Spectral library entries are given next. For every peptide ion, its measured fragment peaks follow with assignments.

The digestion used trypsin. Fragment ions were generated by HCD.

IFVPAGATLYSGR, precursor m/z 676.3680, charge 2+
MZ=120.081|INT=15 (imm. F)
MZ=129.103|INT=7
MZ=136.076|INT=9 (imm. Y)
MZ=141.103|INT=11
MZ=147.114|INT=7
MZ=169.098|INT=9
MZ=173.129|INT=19
MZ=175.120|INT=7 (y1)
MZ=185.166|INT=7
MZ=201.124|INT=20
MZ=214.084|INT=7
MZ=232.094|INT=10
MZ=233.166|INT=35 (a2)
MZ=240.136|INT=16
MZ=261.126|INT=6
MZ=261.160|INT=52 (b2)
MZ=299.172|INT=8
MZ=300.157|INT=6
MZ=317.182|INT=12
MZ=327.168|INT=47
MZ=345.178|INT=21
MZ=348.160|INT=7
MZ=430.270|INT=8
MZ=431.265|INT=18
MZ=446.252|INT=9
MZ=496.764|INT=14 (y10(2+))
MZ=544.349|INT=6
MZ=631.380|INT=20
MZ=696.372|INT=9 (y6)
MZ=745.394|INT=12
MZ=794.442|INT=7
MZ=824.429|INT=22 (y8)
MZ=860.469|INT=6
MZ=874.472|INT=9
MZ=891.497|INT=100
MZ=895.463|INT=17 (y9)
MZ=992.521|INT=69 (y10)
MZ=1007.529|INT=8
MZ=1091.588|INT=7 (y11)
MZ=1148.634|INT=7
ID confidence: strong, 90%

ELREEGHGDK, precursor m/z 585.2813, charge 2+
MZ=110.072|INT=100 (imm. H)
MZ=129.103|INT=90 (y1-H2O)
MZ=130.087|INT=49 (y1-NH3)
MZ=147.113|INT=78 (y1)
MZ=173.129|INT=18
MZ=175.120|INT=54
MZ=201.099|INT=17
MZ=215.140|INT=15 (a2)
MZ=231.133|INT=22
MZ=262.141|INT=37 (y2)
MZ=319.161|INT=56 (y3)
MZ=341.157|INT=25
MZ=353.155|INT=15
MZ=355.211|INT=15
MZ=369.153|INT=31
MZ=371.206|INT=22
MZ=403.202|INT=19
MZ=412.203|INT=62
MZ=426.205|INT=16 (b7(2+))
MZ=440.189|INT=72
MZ=454.717|INT=17 (b8(2+))
MZ=456.219|INT=13 (y4)
MZ=457.251|INT=24
MZ=503.225|INT=36 (b9-H2O(2+))
MZ=512.228|INT=64 (b9(2+))
MZ=513.241|INT=14 (y5)
MZ=520.764|INT=29 (y9(2+))
MZ=521.241|INT=22
MZ=567.269|INT=38
MZ=568.284|INT=43
MZ=569.276|INT=23
MZ=576.273|INT=68 (parent-H2O(2+))
MZ=657.326|INT=17 (b5)
MZ=714.346|INT=33 (b6)
MZ=823.411|INT=17 (a7)
MZ=824.404|INT=17
MZ=851.406|INT=25 (b7)
MZ=908.428|INT=16 (b8)
MZ=1023.454|INT=30 (b9)
MZ=1024.437|INT=16
ID confidence: strong, 85%
Next best: EIREEGHGDK (very weak, 15%)

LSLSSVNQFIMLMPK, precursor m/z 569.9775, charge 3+
MZ=110.072|INT=20
MZ=112.113|INT=8
MZ=120.081|INT=100 (imm. F)
MZ=129.103|INT=32 (y1-H2O)
MZ=130.066|INT=7
MZ=130.087|INT=12 (y1-NH3)
MZ=136.076|INT=44
MZ=143.119|INT=7
MZ=147.114|INT=23 (y1)
MZ=157.134|INT=6
MZ=159.093|INT=14
MZ=171.114|INT=6
MZ=171.151|INT=9
MZ=173.129|INT=20 (a2)
MZ=175.120|INT=32
MZ=183.150|INT=7
MZ=185.130|INT=7
MZ=185.166|INT=16
MZ=187.145|INT=10
MZ=199.182|INT=8
MZ=201.125|INT=18 (b2)
MZ=207.114|INT=6
MZ=211.145|INT=7
MZ=215.140|INT=9
MZ=217.137|INT=6 (internal IM-CO)
MZ=225.196|INT=7
MZ=233.167|INT=9 (internal FI-CO)
MZ=243.108|INT=6 (internal NQ)
MZ=244.166|INT=43 (y2)
MZ=245.132|INT=11 (internal IM)
MZ=261.161|INT=6 (internal FI)
MZ=294.185|INT=7
MZ=357.185|INT=7
MZ=375.210|INT=11 (y3)
MZ=392.199|INT=6 (internal FIM)
MZ=470.688|INT=7
MZ=619.333|INT=14 (y5)
MZ=732.416|INT=13 (y6)
MZ=810.343|INT=6
MZ=879.482|INT=10 (y7)
ID confidence: very strong, 99%

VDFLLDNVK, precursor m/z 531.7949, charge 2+
MZ=110.072|INT=11
MZ=120.081|INT=100 (imm. F)
MZ=129.103|INT=34 (y1-H2O)
MZ=130.087|INT=20 (y1-NH3)
MZ=131.082|INT=8
MZ=136.076|INT=15
MZ=143.119|INT=9
MZ=147.114|INT=44 (y1)
MZ=167.082|INT=8
MZ=169.098|INT=17
MZ=173.129|INT=13
MZ=175.120|INT=19
MZ=185.093|INT=29
MZ=187.109|INT=24 (a2)
MZ=201.125|INT=15
MZ=213.088|INT=19
MZ=215.104|INT=31 (b2)
MZ=218.151|INT=20
MZ=233.166|INT=16 (internal FL-CO)
MZ=246.182|INT=13 (y2)
MZ=258.146|INT=8
MZ=261.091|INT=8
MZ=261.162|INT=8 (internal FL)
MZ=263.103|INT=8 (internal DF)
MZ=270.108|INT=8
MZ=286.140|INT=12
MZ=331.237|INT=11
MZ=343.159|INT=12
MZ=360.227|INT=13 (y3)
MZ=374.174|INT=8
MZ=442.230|INT=8 (internal LDNV)
MZ=464.219|INT=9
MZ=475.252|INT=17 (b4)
MZ=588.339|INT=37 (b5)
MZ=591.319|INT=9
MZ=701.424|INT=22 (y6)
MZ=702.439|INT=8
MZ=730.316|INT=8
MZ=848.478|INT=33 (y7)
MZ=963.497|INT=40
ID confidence: very strong, 99%